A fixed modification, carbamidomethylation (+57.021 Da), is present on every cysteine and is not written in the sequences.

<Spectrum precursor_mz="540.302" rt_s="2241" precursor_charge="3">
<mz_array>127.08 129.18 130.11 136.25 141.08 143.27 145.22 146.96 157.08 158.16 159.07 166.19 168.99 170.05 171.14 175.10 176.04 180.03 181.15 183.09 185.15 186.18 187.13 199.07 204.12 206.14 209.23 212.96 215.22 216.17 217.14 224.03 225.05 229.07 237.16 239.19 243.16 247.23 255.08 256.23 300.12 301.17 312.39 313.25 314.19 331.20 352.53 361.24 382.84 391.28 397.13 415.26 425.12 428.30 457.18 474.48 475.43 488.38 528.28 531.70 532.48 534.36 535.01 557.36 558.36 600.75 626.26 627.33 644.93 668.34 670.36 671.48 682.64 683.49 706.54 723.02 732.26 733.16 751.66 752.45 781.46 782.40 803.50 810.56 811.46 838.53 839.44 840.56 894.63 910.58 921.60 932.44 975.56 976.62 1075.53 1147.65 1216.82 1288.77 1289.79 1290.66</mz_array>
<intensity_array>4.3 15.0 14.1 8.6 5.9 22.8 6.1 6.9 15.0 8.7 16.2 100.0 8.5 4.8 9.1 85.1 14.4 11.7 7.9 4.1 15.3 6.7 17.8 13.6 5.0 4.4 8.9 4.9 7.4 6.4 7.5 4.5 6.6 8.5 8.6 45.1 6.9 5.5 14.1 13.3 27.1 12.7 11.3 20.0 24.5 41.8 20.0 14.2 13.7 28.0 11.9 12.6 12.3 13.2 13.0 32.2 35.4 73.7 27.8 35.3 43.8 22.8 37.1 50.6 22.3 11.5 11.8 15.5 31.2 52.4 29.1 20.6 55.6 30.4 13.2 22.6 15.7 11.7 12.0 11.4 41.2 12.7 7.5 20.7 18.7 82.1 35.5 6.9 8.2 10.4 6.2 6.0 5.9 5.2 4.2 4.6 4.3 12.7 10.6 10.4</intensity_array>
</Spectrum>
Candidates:
* VRWDLPAHVVDRR, probability 99%
Formula: C72H115N25O18
Calculated mass: 1617.8852 Da
Bond coverage: 7 of 12
Protein match: Methionyl-tRNA formyltransferase (fmt, A0QWU2)
Organism: Mycolicibacterium smegmatis
Labelled peaks:
157.08: y1-H2O
159.07: imm(W)
166.19: y2(2+)
175.10: y1
239.19: b2-NH3
313.25: y2-H2O
314.19: y2-NH3
331.20: y2
391.28: y6(2+)
475.43: y8(2+)
488.38: b8(2+)
528.28: y4-NH3
531.70: y9(2+)
534.36: prec-H2O(3+)
557.36: b4
558.36: b4 isotope
627.33: y5-NH3
644.93: b11(2+)
670.36: b5
682.64: y11(2+)
723.02: b12(2+)
781.46: y6
782.40: y6 isotope
838.53: b7
839.44: b7 isotope
975.56: b8
1288.77: b11
1289.79: b11 isotope

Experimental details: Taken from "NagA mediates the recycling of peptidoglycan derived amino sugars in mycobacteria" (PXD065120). Taxonomy: Mycolicibacterium smegmatis. The sample: material: whole cells; medium: Middlebrook 7H9; time: mid-exponential phase (OD600 0.8); genotype: wild type. The proteins were cleaved with trypsin. Run on Orbitrap Fusion. Expect fragment mass errors of up to 0.5 m/z.